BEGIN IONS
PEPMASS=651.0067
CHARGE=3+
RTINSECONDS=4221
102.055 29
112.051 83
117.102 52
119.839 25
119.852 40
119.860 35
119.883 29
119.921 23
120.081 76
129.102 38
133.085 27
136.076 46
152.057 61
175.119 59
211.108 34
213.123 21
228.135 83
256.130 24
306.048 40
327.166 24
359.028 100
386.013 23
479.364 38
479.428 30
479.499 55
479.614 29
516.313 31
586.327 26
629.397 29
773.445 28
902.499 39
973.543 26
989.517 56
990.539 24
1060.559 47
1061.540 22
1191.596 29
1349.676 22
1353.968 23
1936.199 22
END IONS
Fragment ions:
175.119,y1
773.445,y6
902.499,y7
989.517,y8
1060.559,y9
1191.596,y10
1349.676,y12
228.135,b2
211.108,b2-NH3
102.055,E immonium
120.081,F immonium
Candidates, best first:
  VQLNFSAMASELEEVKR (99%)
Calculated mass: 1949.9881 Da
Mass error: +5.2 ppm
Backbone bonds with an ion: 8 of 16
Taxon: Homo sapiens
Measured neutral mass: 1949.998 Da

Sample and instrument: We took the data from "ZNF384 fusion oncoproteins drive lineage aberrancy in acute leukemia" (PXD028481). Sample origin: Homo sapiens. Experimental condition: extract: RIME chromatin immunoprecipitation. Protease used: trypsin. MS instrument: Q Exactive | fragmentation: HCD.